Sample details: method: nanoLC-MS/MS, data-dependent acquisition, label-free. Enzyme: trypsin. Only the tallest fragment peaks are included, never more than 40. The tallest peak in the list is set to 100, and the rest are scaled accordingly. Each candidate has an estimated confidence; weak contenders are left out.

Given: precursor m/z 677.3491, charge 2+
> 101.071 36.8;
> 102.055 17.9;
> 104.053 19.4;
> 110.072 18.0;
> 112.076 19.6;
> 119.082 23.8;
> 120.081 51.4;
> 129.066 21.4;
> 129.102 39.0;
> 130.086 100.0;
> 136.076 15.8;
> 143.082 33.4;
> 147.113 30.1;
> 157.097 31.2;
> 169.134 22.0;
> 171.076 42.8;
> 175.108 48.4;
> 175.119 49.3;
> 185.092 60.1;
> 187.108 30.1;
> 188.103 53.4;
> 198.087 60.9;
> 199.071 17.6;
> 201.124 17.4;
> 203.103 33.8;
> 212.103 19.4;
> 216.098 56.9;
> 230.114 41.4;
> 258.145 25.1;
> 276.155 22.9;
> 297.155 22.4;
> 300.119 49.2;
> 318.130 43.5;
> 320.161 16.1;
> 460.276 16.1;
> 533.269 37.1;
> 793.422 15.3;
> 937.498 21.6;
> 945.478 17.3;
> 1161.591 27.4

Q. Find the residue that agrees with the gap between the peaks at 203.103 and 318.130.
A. Taking the difference yields 115.027, in agreement with aspartate (D), residue mass 115.027.

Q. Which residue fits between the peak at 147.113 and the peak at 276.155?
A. The distance between the peaks is 129.042, which fits the residue mass of glutamate (E), 129.043.

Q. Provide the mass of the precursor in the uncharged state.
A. The neutral mass is 1352.684 Da, from (m/z − 1.00728) × 2.

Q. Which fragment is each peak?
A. y1-NH3 = 130.086, b2-H2O = 185.092, immonium F = 120.081, b3-H2O = 300.119, a2 = 175.108, b3 = 318.130, y1-H2O = 129.102, immonium Q = 101.071, b2 = 203.103, y1 = 147.113, y2-H2O = 258.145, y2 = 276.155, y8 = 937.498, immonium E = 102.055, TFA internal = 320.161, y4 = 460.276

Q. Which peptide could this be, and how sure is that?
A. TTDVTQTFAIEK, 0.99

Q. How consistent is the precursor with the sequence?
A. Compared with the calculated m/z (677.3485), the error amounts to +0.9 ppm.